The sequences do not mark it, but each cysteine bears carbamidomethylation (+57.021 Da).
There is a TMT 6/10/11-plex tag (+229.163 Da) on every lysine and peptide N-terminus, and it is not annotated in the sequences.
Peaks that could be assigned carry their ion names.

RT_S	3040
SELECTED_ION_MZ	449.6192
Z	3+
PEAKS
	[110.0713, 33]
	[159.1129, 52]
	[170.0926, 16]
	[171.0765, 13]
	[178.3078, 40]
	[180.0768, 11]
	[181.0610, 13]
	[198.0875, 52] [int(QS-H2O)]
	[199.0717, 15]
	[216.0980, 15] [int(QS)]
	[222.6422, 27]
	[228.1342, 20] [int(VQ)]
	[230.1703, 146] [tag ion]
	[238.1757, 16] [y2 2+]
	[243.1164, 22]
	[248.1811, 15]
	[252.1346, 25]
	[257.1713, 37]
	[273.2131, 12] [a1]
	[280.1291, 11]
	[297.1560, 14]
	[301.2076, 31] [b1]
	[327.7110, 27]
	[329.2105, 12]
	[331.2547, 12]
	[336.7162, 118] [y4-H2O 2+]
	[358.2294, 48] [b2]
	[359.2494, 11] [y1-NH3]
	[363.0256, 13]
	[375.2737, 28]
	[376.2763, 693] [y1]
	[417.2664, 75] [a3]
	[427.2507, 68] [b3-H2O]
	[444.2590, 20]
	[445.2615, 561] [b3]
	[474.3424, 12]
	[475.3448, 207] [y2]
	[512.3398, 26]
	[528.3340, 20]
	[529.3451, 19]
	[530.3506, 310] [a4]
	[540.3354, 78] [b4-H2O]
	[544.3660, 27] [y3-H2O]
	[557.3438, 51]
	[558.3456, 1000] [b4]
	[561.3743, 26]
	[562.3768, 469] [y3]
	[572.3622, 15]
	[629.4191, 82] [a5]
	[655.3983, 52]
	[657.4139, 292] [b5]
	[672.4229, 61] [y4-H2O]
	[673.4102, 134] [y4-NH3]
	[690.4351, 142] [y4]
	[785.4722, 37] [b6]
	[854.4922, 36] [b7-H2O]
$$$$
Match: AGSLVQSVK - 99%
Modifications: only the fixed ones; Molecular formula: C54[13C]8H109N13[15N]2O17; Precursor mass error: +1.7 ppm; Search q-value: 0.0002

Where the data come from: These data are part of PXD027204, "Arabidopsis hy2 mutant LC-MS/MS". This one is from Arabidopsis thaliana. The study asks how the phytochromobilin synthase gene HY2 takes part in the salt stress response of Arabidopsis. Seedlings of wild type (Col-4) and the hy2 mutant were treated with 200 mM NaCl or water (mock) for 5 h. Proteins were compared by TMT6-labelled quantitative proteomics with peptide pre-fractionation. Sample conditions: strain: Col-4; material: seedlings; genotype: wild type; medium: half-strength Murashige and Skoog, 1% sucrose, agar; fraction: 5. The digestion used trypsin. MS2 spectra: HCD, acquired on Orbitrap Fusion Lumos.